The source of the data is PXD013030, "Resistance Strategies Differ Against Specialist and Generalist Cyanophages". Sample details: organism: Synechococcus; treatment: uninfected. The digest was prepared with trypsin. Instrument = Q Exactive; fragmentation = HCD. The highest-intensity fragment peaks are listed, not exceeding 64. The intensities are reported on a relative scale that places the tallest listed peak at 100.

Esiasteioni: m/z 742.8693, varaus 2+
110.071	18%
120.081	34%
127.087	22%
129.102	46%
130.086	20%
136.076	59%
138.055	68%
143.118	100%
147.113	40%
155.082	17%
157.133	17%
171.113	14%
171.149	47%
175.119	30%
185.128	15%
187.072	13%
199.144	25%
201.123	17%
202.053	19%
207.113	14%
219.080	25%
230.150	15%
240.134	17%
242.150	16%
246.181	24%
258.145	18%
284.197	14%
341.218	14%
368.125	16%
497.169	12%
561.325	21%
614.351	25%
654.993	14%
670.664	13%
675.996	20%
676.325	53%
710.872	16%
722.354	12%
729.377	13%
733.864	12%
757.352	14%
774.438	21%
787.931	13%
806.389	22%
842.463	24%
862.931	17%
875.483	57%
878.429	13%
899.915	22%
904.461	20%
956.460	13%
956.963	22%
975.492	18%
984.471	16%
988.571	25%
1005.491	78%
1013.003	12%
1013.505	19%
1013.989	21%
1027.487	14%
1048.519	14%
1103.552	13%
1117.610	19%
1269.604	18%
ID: YGM(ox)ELTNVSDIVK, confident
Modifications: oxidation on M3
Error: +0.8 ppm
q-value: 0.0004
Residues whose order the peaks leave open: Y1-M3, N7-V8, S9-I11
Peak annotations:
147.113: y1
246.181: y2
561.325: y5
774.438: y7
875.483: y8
988.571: y9
1117.610: y10
368.125: b3
497.169: b4
129.102: y1-H2O
130.086: y1-NH3
710.872: p-CH4SO(2+)
733.864: p-H2O(2+)
136.076: imm. Y